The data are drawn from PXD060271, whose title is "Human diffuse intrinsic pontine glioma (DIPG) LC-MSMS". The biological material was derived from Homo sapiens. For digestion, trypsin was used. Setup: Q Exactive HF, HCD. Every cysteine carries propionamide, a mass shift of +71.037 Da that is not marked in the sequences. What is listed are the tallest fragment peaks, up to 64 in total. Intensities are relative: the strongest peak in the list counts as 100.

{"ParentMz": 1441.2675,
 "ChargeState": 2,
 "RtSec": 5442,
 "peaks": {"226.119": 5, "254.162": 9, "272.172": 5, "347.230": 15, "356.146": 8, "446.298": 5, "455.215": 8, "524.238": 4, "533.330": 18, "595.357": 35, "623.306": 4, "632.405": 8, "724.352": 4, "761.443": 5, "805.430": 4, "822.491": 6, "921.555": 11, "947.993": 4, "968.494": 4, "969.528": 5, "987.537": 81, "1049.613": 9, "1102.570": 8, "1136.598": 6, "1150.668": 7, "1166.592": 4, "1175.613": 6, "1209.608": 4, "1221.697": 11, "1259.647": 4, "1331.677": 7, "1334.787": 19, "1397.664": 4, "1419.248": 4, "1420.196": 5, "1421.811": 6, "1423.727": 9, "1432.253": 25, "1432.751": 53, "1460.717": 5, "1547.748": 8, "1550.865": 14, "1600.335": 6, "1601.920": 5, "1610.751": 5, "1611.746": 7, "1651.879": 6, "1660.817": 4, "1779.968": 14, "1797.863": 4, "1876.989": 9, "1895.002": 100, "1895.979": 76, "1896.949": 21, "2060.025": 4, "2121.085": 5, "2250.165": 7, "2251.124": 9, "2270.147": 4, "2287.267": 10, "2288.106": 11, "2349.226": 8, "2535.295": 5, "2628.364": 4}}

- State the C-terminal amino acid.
  K = lysine.

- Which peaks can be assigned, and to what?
  347.230 [y3+] | 446.298 [y4+] | 533.330 [y5+] | 632.405 [y6+] | 761.443 [y7+] | 987.537 [y9+] | 1102.570 [y10+] | 1331.677 [y12+] | 1460.717 [y13+] | 1547.748 [y14+] | 1660.817 [y15+] | 2060.025 [y19+] | 2628.364 [y24+] | 254.162 [b2+] | 595.357 [b5+] | 822.491 [b7+] | 921.555 [b8+] | 1049.613 [b9+] | 1150.668 [b10+] | 1221.697 [b11+] | 1334.787 [b12+] | 1421.811 [b13+] | 1550.865 [b14+] | 1779.968 [b16+] | 1895.002 [b17+] | 947.993 [b17++] | 2121.085 [b19+] | 2349.226 [b21+] | 2535.295 [b23+] | 969.528 [y9-H2O+] | 2270.147 [y21-NH3+] | 1876.989 [b17-H2O+] | 1166.592 [b21-NH3++] | 1209.608 [b22-H2O++] | 1259.647 [b23-NH3++] | 1432.253 [precursor-H2O++] | 1432.751 [precursor-NH3++] | 356.146 [internal PEE] | 455.215 [internal PEEV]

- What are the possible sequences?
  RPLIDQVVQTALSETQDPEEVSVTVK
Probability correct: 99%